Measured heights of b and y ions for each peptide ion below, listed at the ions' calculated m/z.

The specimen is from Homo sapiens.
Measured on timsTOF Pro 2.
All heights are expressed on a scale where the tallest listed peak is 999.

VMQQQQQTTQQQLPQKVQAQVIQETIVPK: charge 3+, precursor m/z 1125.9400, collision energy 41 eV
-----
343.2340 / 297 y3
557.3657 / 297 y5
615.2919 / 999 b5
677.3904 / 310 y12++
814.4669 / 149 y7
903.5278 / 135 y16++
972.4567 / 149 b8
1111.5709 / 297 b19++
1202.6815 / 391 y21++
1225.1344 / 338 b21++
1225.7151 / 135 y11
1281.6765 / 324 b22++
1353.7737 / 459 y12
1381.2639 / 688 y24++
1509.3225 / 405 y26++
1566.8271 / 459 b27++
1570.7643 / 149 b13
-----

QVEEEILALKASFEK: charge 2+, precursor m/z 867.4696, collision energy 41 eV
-----
276.1554 / 326 y2
423.2238 / 999 y3
486.2195 / 102 b4
510.2558 / 102 y4
581.2930 / 408 y5
615.2620 / 968 b5
709.3879 / 510 y6
728.3461 / 428 b6
822.4720 / 449 y7
893.5091 / 530 y8
912.4673 / 550 b8
1006.5931 / 530 y9
1025.5514 / 673 b9
1119.6772 / 102 y10
1224.6835 / 112 b11
1248.7198 / 775 y11
1311.7155 / 102 b12
1377.7625 / 112 y12
1506.8051 / 622 y13
-----

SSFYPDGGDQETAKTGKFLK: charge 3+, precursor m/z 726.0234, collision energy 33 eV
-----
260.1969 / 373 y2
322.1397 / 658 b3
407.2653 / 666 y3
485.2031 / 262 b4
625.8588 / 238 y11++
693.4294 / 301 y6
740.3937 / 634 y14++
754.3043 / 79 b7
797.9072 / 428 y15++
821.5244 / 87 y7
846.4336 / 999 y16++
892.5615 / 87 y8
927.9653 / 919 y17++
993.6091 / 87 y9
1001.4995 / 214 y18++
1122.6517 / 301 y10
1250.7103 / 87 y11
-----

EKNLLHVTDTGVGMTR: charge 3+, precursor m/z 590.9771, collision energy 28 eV
-----
282.1521 / 454 y5++
368.2110 / 545 b6++
372.1878 / 882 b3
407.2071 / 272 y3
417.7452 / 804 b7++
464.2286 / 791 y4
468.2691 / 804 b8++
525.7825 / 649 b9++
563.2970 / 804 y5
576.3064 / 350 b10++
587.2877 / 363 y11++
598.3559 / 311 b5
604.8171 / 753 b11++
620.3185 / 999 y6
643.8297 / 324 y12++
721.3661 / 779 y7
735.4148 / 169 b6
748.3823 / 597 b14++
757.3932 / 649 y14++
836.3931 / 584 y8
935.5309 / 480 b8
937.4407 / 480 y9
1036.5092 / 130 y10
1173.5681 / 156 y11
-----

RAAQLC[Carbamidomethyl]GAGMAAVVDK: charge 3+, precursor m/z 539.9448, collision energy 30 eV
-----
214.1242 / 620 b4++
262.1397 / 508 y2
361.2082 / 508 y3
367.1993 / 999 y7++
427.2412 / 508 b4
460.2766 / 379 y4
531.3137 / 267 y5
540.3253 / 706 b5
544.2604 / 181 b11++
602.3508 / 293 y6
700.3559 / 181 b6
733.3913 / 190 y7
757.3774 / 241 b7
790.4128 / 233 y8
828.4145 / 181 b8
861.4499 / 413 y9
885.4360 / 921 b9
918.4713 / 551 y10
1016.4764 / 86 b10
1191.5861 / 190 y12
-----

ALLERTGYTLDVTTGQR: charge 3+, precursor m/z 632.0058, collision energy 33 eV
-----
298.2125 / 166 b3
303.1775 / 76 y2
331.1850 / 114 y6++
360.1990 / 726 y3
445.2405 / 356 y8++
452.7480 / 189 b8++
461.2467 / 538 y4
503.2718 / 197 b9++
559.8138 / 227 b10++
562.2944 / 969 y5
583.3562 / 454 b5
617.3273 / 379 b11++
661.3628 / 689 y6
684.4039 / 280 b6
717.3854 / 257 b13++
734.3812 / 220 y13++
776.3897 / 492 y7
798.9025 / 91 y14++
855.4445 / 999 y15++
860.4492 / 310 b16++
889.4738 / 462 y8
904.4887 / 295 b8
990.5214 / 220 y9
1005.5364 / 401 b9
1118.6205 / 151 b10
1233.6473 / 560 b11
1311.6539 / 91 y12
-----

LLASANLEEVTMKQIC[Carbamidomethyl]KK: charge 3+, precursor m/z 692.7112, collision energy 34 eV
-----
227.1754 / 890 b2
298.2125 / 534 b3
435.2384 / 561 y3
548.3225 / 137 y4
632.8412 / 424 y10++
697.3625 / 712 y11++
846.4446 / 506 y14++
889.9606 / 848 y15++
925.4791 / 999 y16++
1036.5642 / 602 y8
1135.6326 / 150 y9
1264.6752 / 137 y10
1393.7178 / 137 y11
-----

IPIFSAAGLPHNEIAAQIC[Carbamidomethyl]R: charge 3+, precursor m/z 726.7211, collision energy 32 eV
-----
211.1441 / 283 b2
324.2282 / 302 b3
448.2337 / 273 y3
471.2966 / 641 b4
558.3286 / 122 b5
576.2922 / 254 y4
606.3011 / 415 y10++
609.8351 / 754 b12++
629.3657 / 198 b6
647.3293 / 999 y5
654.8275 / 462 y11++
674.3564 / 405 b13++
711.3695 / 415 y12++
718.3665 / 207 y6
730.8984 / 631 b14++
739.8802 / 386 y13++
757.4243 / 434 b8
766.4170 / 320 b15++
775.3988 / 311 y14++
810.9174 / 613 y15++
831.4506 / 104 y7
854.4334 / 113 y16++
927.9676 / 895 y17++
960.4931 / 245 y8
984.5096 / 339 y18++
1074.5360 / 207 y9
1104.6200 / 207 b11
1218.6630 / 415 b12
1308.6477 / 452 y11
1347.7056 / 424 b13
-----